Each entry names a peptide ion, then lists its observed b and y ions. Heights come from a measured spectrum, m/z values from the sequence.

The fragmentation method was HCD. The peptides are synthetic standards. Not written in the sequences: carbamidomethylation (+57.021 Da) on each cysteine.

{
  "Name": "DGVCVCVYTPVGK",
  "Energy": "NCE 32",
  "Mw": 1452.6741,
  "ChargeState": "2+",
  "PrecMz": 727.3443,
  "productMz": [147.113, 173.056, 204.134, 272.124, 303.203, 400.255, 432.155, 462.236, 501.303, 531.223, 591.786, 664.366, 691.254, 763.435, 790.322, 923.466, 1022.534, 1182.565],
  "int": [0.02, 0.06, 0.26, 0.21, 0.05, 1.00, 0.16, 0.02, 0.27, 0.04, 0.02, 0.25, 0.02, 0.14, 0.01, 0.52, 0.20, 0.18],
  "assignment": ["y1", "b2", "y2", "b3", "y3", "y4", "b4", "y8++", "y5", "b5", "y10++", "y6", "b6", "y7", "b7", "y8", "y9", "y10"]
}

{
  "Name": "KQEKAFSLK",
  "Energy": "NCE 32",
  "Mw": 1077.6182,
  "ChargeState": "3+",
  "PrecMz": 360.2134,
  "productMz": [147.113, 247.652, 257.161, 260.197, 347.229, 386.203, 466.764, 494.297, 514.298, 565.334, 693.429],
  "int": [1.00, 0.02, 0.07, 0.34, 0.64, 0.18, 0.11, 0.45, 0.07, 0.34, 0.09],
  "assignment": ["y1", "y4++", "b2", "y2", "y3", "b3", "b8++", "y4", "b4", "y5", "y6"]
}

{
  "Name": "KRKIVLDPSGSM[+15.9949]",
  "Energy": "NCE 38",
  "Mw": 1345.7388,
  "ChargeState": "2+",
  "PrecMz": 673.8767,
  "productMz": [166.053, 253.085, 285.203, 310.107, 369.771, 397.139, 413.298, 427.285, 475.811, 494.192, 519.327, 526.382, 547.838, 591.354, 609.218, 625.451, 738.535, 853.562, 950.615, 1037.647, 1094.668, 1181.700],
  "int": [0.61, 0.28, 0.04, 0.12, 0.02, 0.07, 0.06, 0.07, 0.02, 0.45, 0.04, 0.06, 0.05, 0.07, 0.04, 0.12, 0.16, 1.00, 0.02, 0.05, 0.08, 0.03],
  "assignment": ["y1", "y2", "b2", "y3", "b6++", "y4", "b3", "b7++", "b8++", "y5", "b9++", "b4", "b10++", "b11++", "y6", "b5", "b6", "b7", "b8", "b9", "b10", "b11"]
}

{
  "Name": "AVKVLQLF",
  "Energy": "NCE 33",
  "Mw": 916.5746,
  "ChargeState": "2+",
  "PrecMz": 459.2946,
  "productMz": [166.086, 171.113, 279.170, 299.208, 398.276, 511.360, 639.419, 747.476, 752.503],
  "int": [1.00, 0.13, 0.22, 0.05, 0.22, 0.18, 0.28, 0.16, 0.07],
  "assignment": ["y1", "b2", "y2", "b3", "b4", "b5", "b6", "y6", "b7"]
}

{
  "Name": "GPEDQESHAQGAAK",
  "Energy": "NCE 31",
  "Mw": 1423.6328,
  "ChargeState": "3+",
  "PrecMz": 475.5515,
  "productMz": [147.113, 155.081, 218.150, 284.124, 341.685, 346.208, 385.201, 399.151, 474.267, 513.752, 545.304, 571.265, 635.787, 682.363, 769.395, 898.438],
  "int": [0.20, 0.46, 0.15, 0.14, 0.06, 0.13, 0.24, 0.04, 0.07, 0.14, 0.23, 0.74, 1.00, 0.14, 0.19, 0.06],
  "assignment": ["y1", "b2", "y2", "b3", "y7++", "y4", "y8++", "b4", "y5", "y10++", "y6", "y11++", "y12++", "y7", "y8", "y9"]
}

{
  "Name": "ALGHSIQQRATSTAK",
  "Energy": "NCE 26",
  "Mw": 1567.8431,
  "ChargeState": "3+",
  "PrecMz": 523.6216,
  "productMz": [147.113, 185.128, 218.150, 242.150, 379.209, 495.770, 496.275, 552.312, 595.828, 625.834, 664.357, 676.357, 692.868, 711.876],
  "int": [0.08, 0.12, 0.04, 0.02, 0.08, 0.04, 0.02, 0.10, 0.48, 0.02, 0.15, 0.08, 1.00, 0.15],
  "assignment": ["y1", "b2", "y2", "b3", "b4", "y9++", "b9++", "y10++", "y11++", "b12++", "y12++", "b13++", "y13++", "b14++"]
}

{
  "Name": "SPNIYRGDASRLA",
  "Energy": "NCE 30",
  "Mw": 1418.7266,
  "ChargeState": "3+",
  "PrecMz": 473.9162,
  "productMz": [185.092, 299.135, 412.219, 423.233, 446.272, 504.765, 517.309, 561.307, 618.328, 666.855, 689.358],
  "int": [0.09, 0.02, 0.01, 0.04, 0.04, 0.38, 0.06, 0.38, 1.00, 0.15, 0.03],
  "assignment": ["b2", "b3", "b4", "y8++", "y4", "y9++", "y5", "y10++", "y11++", "y12++", "y7"]
}

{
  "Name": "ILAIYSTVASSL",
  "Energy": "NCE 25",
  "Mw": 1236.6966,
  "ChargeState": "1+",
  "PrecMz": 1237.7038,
  "productMz": [227.175, 298.213, 306.166, 377.203, 411.297, 476.271, 574.360, 577.319, 661.392, 664.351, 762.440, 827.415, 861.508, 932.545, 940.499, 1011.536, 1019.577, 1106.609],
  "int": [0.03, 0.32, 0.02, 0.06, 0.32, 0.06, 0.44, 0.12, 0.23, 0.17, 0.35, 0.32, 1.00, 0.85, 0.08, 0.05, 0.32, 0.09],
  "assignment": ["b2", "b3", "y3", "y4", "b4", "y5", "b5", "y6", "b6", "y7", "b7", "y8", "b8", "b9", "y9", "y10", "b10", "b11"]
}

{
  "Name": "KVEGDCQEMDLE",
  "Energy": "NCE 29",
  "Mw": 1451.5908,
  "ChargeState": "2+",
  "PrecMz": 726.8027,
  "productMz": [148.060, 261.145, 357.213, 376.171, 473.700, 507.212, 529.262, 596.734, 689.292, 817.351, 946.393, 1077.434, 1192.461, 1305.545],
  "int": [0.80, 0.64, 0.18, 0.08, 0.14, 0.07, 0.17, 0.12, 0.14, 0.30, 0.39, 0.18, 1.00, 0.13],
  "assignment": ["y1", "y2", "b3", "y3", "b8++", "y4", "b5", "b10++", "b6", "b7", "b8", "b9", "b10", "b11"]
}

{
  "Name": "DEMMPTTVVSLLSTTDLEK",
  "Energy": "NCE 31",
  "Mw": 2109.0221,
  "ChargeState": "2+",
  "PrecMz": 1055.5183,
  "productMz": [147.113, 245.077, 276.155, 376.117, 389.239, 504.266, 507.158, 605.314, 706.362, 793.394, 802.443, 806.306, 905.374, 906.478, 1019.562, 1106.594, 1205.662, 1304.731, 1405.778, 1506.826, 1603.879],
  "int": [0.03, 1.00, 0.03, 0.77, 0.04, 0.04, 0.06, 0.06, 0.08, 0.27, 0.07, 0.01, 0.03, 0.23, 0.10, 0.30, 0.29, 0.08, 0.05, 0.03, 0.22],
  "assignment": ["y1", "b2", "y2", "b3", "y3", "y4", "b4", "y5", "y6", "y7", "y15++", "b7", "b8", "y8", "y9", "y10", "y11", "y12", "y13", "y14", "y15"]
}